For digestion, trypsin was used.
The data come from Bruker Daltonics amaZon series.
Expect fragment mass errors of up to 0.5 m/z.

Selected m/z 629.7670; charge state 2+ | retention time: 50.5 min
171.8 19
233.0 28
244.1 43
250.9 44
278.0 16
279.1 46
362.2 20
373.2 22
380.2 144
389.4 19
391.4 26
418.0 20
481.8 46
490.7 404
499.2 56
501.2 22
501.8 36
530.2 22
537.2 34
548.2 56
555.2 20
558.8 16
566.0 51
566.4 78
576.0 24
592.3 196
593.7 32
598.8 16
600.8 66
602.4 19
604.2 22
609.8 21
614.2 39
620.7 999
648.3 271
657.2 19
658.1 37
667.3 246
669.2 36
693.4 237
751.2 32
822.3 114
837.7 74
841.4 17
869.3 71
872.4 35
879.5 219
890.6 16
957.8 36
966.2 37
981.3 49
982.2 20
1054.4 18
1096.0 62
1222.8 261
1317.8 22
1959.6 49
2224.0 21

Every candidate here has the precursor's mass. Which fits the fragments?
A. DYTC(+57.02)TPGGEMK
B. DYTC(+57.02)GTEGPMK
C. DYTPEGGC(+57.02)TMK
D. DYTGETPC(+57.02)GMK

D
b and y ions matched: 6 for A, 6 for B, 7 for C and 11 for D.

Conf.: almost certain
Fragment matches:
m/z 250.9: a2
m/z 279.1: b2
m/z 362.2: b3-H2O
m/z 380.2: b3
m/z 481.8: y9-H2O^2
m/z 490.7: y9^2
m/z 548.2: b5-H2O
m/z 566.4: b5
m/z 592.3: y5
m/z 620.7: parent-H2O^2
m/z 667.3: b6
m/z 693.4: y6
m/z 822.3: y7
m/z 879.5: y8
m/z 981.3: b9
m/z 982.2: b9 isotope